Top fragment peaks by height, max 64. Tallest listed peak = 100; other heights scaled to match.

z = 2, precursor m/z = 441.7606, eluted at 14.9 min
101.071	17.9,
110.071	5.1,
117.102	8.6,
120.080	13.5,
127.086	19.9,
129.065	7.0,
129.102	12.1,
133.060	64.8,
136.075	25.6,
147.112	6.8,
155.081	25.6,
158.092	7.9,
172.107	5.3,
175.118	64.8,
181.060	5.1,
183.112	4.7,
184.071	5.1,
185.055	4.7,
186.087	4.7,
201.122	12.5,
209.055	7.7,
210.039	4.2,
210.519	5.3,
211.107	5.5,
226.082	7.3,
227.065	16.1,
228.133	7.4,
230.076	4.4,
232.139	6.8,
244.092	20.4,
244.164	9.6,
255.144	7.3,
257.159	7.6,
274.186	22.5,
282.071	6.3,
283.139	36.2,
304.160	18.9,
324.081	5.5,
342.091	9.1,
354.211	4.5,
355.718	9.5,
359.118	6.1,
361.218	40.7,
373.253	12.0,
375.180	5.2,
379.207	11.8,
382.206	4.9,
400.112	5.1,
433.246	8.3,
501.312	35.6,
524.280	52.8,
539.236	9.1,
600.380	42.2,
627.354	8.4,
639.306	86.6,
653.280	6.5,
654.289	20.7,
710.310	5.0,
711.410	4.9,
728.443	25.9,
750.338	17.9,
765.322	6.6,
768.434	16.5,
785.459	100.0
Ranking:
1. PGQVQVVR: 0.99
PTMs: none
Precursor error: -1.9 ppm
Cleavages seen: 7 of 7
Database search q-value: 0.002
Observed mass: 881.507 Da
Order taken from the database: none
Fragment matches: 101.071 [imm Q], 127.086 [a2], 155.081 [b2], 158.092 [y1-NH3], 175.118 [y1], 186.087 [GQ internal], 228.133 [QV internal], 255.144 [a3], 257.159 [y2-NH3], 274.186 [y2], 283.139 [b3], 354.211 [a4], 373.253 [y3], 382.206 [b4], 433.246 [p-NH3^2], 501.312 [y4], 600.380 [y5], 711.410 [y6-NH3], 728.443 [y6], 768.434 [y7-NH3], 785.459 [y7]

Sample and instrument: The biological material was derived from Actinia fragacea. Experimental condition: extract: SDT buffer protein extract, trypsin digest. Protease used: trypsin. Tandem mass spectra were obtained on Q Exactive HF by means of HCD fragmentation.